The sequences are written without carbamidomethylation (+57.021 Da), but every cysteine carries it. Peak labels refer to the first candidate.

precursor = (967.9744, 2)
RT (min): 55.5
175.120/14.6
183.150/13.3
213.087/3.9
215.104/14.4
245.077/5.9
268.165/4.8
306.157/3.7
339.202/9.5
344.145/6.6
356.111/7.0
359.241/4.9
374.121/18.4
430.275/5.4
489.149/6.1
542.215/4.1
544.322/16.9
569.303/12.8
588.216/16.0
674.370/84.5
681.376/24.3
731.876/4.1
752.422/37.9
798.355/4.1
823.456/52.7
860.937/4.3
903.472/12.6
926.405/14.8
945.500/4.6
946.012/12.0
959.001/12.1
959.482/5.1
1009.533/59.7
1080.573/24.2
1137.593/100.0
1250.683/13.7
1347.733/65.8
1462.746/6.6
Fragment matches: y1 at 175.12; DP internal at 213.09; b2 at 215.10; DE internal at 245.08; PIG internal at 268.17; PIGA internal at 339.20; b3 at 344.15; DEE-H2O internal at 356.11; y3 at 359.24; DEE internal at 374.12; y4 at 430.28; DEED internal at 489.15; y5 at 544.32; y11^2 at 569.30; b5 at 588.22; y13^2 at 674.37; y6 at 681.38; y14^2 at 731.88; y7 at 752.42; b7 at 798.36; y8 at 823.46; y16^2 at 860.94; b9 at 926.41; y9 at 1009.53; y10 at 1080.57; y11 at 1137.59; y12 at 1250.68; y13 at 1347.73; y14 at 1462.75
Interpretation: VDEEDPIGAWAAHNAALR
Conf.: 0.99
Molecular formula: C84H127N25O28
Calculated mass: 1933.9282 Da
Mass error: +3.1 ppm
Share of listed intensity explained: 91%
Cleavages seen: 15 of 17
Organism: Brucella abortus
Measured neutral mass: 1933.934 Da

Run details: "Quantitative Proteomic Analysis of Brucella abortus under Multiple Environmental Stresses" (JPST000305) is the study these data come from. The sample originates from Brucella abortus. The sample: strain: 104-M; material: cells. Enzyme: trypsin. Measurements were performed with Q Exactive as the instrument.